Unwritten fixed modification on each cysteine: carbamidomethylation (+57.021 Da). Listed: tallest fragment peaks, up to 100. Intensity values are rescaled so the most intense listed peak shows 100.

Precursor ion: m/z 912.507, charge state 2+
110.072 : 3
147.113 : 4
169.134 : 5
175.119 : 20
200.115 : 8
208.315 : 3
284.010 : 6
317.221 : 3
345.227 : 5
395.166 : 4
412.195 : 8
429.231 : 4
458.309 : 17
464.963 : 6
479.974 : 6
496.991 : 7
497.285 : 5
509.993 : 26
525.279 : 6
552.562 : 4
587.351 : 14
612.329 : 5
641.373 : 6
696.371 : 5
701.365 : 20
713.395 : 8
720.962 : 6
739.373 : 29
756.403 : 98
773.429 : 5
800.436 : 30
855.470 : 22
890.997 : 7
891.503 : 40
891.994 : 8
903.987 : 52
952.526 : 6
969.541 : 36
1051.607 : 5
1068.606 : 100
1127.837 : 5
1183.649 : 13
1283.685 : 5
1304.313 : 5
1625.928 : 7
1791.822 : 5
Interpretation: (carb)-RTGAIVDVPVGEELLGR
P(correct): 99%
Elemental formula: C78H134N24O26; Share of listed intensity explained: 65%; Bonds covered: 10 of 16; Protein: ATP synthase F(1) complex subunit alpha, mitochondrial (ATP5F1A, P25705); Protein's organism: Homo sapiens; Neutral mass: 1822.999 Da; Order not fixed by the main ion series: T2-V6, G11-E12, L15-G16
Assigned peaks: 175.119 [y1], 200.115 [b1], 345.227 [y3], 412.195 [b4-NH3], 458.309 [y4], 525.279 [b5-NH3], 587.351 [y5], 641.373 [b6], 739.373 [b7-NH3], 756.403 [b7], 773.429 [y7], 855.470 [b8], 903.987 [precursor-NH3++], 952.526 [b9], 969.541 [y9], 1051.607 [b10], 1068.606 [y10], 1183.649 [y11]

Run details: Organism(s): Homo sapiens. Experimental condition: strain: HEK293T; material: cells; method: Q Exactive, data-dependent MS/MS. The digest was prepared with trypsin. Ions fragmented via HCD.